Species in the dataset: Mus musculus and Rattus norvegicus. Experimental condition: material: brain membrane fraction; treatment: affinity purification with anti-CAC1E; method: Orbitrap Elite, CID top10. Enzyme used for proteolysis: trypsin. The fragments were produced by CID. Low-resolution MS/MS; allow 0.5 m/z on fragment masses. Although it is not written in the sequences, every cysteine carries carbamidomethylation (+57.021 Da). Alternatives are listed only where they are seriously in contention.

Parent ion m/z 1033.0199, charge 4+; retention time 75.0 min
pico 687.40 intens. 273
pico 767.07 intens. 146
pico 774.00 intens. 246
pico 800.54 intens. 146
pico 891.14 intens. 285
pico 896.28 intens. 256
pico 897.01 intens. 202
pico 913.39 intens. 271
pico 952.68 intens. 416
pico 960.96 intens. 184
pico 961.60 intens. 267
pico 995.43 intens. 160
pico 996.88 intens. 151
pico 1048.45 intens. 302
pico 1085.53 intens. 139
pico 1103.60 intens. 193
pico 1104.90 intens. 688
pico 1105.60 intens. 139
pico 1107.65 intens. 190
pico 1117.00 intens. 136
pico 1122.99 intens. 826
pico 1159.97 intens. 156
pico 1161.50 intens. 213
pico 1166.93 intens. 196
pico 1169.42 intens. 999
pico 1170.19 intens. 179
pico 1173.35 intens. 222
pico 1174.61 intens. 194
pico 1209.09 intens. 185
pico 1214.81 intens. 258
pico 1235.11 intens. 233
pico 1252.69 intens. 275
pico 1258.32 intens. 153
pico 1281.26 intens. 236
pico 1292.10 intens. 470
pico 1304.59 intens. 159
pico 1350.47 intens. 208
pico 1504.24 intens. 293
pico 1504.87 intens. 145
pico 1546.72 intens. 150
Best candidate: ISSSLCDPKDPFAQNMEISN(deam)LYIYDTVLLLANAFHK
Reliability: low, 40%
Alternatives: ISSSLCDPKDPFAQNMEISNLYIYDTVLLLANAFHK selected as M+1 (very low, 35%); none of these (very low, 25%)
The extra dalton could be deamidation or an isotope peak.
Marked peaks (best match): {"687.40": "y6+", "774.00": "b14++", "800.54": "y7+", "891.14": "y15++", "913.39": "y8+", "960.96": "b17++", "1048.45": "y18++", "1085.53": "b10-H2O+", "1103.60": "b10+", "1104.90": "y19++", "1107.65": "y10-H2O+", "1122.99": "y29+++", "1169.42": "y20++", "1214.81": "y31+++", "1235.11": "y21++", "1252.69": "y32+++", "1292.10": "y22++", "1504.87": "y13+", "1546.72": "b14+"}